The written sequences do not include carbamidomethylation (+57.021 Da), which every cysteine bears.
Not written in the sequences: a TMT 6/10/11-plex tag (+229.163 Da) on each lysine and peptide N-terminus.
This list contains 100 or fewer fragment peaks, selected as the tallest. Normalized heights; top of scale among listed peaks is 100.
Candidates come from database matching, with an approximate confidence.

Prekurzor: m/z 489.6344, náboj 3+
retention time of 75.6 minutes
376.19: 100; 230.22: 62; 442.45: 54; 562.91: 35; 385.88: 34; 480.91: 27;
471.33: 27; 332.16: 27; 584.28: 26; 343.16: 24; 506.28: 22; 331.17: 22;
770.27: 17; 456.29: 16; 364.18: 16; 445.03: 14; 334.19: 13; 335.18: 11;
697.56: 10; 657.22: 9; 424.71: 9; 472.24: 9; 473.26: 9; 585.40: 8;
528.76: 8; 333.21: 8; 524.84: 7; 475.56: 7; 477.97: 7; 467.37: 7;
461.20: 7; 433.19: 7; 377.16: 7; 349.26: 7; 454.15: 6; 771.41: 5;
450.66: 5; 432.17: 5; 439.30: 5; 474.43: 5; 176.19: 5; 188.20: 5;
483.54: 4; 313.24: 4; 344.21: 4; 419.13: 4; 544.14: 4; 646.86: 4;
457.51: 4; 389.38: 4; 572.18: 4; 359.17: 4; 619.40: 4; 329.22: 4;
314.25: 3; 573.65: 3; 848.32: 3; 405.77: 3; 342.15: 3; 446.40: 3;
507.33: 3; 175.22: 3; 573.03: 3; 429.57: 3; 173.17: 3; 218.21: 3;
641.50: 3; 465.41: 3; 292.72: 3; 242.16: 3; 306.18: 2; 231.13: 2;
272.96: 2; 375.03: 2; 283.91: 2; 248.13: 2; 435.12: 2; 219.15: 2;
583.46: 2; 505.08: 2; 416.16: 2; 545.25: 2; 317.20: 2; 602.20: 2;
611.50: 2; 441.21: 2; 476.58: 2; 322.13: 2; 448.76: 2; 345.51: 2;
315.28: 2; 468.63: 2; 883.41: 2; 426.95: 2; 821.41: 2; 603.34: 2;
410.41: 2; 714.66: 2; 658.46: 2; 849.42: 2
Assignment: GGIEALLQLPAR (fairly confident)
PTMs: only the fixed ones
Formula: C63[13C]4H116N17[15N]O18
Calculated monoisotopic mass: 1465.8820 Da
Precursor mass error: -0.4 ppm
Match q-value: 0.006
Order taken from the database: G1-A5, P10-R12
Identified fragments:
343.16  y3
456.29  y4
584.28  y5
697.56  y6
657.22  b5
770.27  b6
385.88  b6++
883.41  b7
442.45  b7++
506.28  b8++ or y9++
585.40  y5 13C
771.41  b6 13C

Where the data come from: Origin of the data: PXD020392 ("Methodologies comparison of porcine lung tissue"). The sample was obtained from Sus scrofa domesticus. Sample details: material: lung tissue; tmt mix: control and hydrogen sulfide inhalation lung samples; fraction: fraction 4. Proteolysis: trypsin. Peptides were fragmented with CID and the spectra were recorded on Orbitrap Fusion Lumos. Fragment masses are of low resolution, good to about 0.5 m/z.